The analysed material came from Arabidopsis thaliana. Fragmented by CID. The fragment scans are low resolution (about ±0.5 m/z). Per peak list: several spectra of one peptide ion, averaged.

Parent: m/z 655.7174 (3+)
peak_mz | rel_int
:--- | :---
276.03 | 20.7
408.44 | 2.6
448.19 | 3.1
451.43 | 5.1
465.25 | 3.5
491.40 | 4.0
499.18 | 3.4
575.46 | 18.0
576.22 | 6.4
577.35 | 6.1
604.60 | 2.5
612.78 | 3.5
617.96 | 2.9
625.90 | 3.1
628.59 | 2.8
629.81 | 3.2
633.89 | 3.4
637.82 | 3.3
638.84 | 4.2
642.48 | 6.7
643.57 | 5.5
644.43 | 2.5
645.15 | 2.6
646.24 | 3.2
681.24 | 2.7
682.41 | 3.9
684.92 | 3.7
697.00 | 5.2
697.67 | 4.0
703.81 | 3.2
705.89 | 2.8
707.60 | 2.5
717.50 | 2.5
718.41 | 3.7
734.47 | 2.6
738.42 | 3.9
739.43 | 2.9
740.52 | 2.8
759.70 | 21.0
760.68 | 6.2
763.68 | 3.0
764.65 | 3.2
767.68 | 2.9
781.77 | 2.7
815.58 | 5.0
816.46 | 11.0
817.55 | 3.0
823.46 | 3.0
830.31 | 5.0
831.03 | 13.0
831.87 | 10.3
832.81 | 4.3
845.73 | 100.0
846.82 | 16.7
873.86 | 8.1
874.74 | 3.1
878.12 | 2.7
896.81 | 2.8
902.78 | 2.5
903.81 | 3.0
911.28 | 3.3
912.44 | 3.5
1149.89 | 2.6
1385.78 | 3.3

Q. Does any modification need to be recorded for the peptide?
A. Yes. On the peptide: an iTRAQ 8-plex tag on the N-terminus and an iTRAQ 8-plex tag on K4.

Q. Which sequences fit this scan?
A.
1. [+304.2054]-WLLK[+304.2054]PVGDGDTR	99%

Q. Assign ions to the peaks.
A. 276.03 y2; 448.19 y4; 491.40 b1; 575.46 b4²⁺; 604.60 b2; 717.50 b3; 759.70 b8²⁺; 816.46 y8; 817.55 y8+i; 845.73 b10²⁺; 1149.89 b4

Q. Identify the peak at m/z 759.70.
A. The signal at m/z 759.70 is annotated b8²⁺: the first 8 residues (WLLKPVGD), charge 2+.

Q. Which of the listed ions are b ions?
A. b1, b2, b3, b4, b8 and b10.

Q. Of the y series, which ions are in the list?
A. y2, y4 and y8.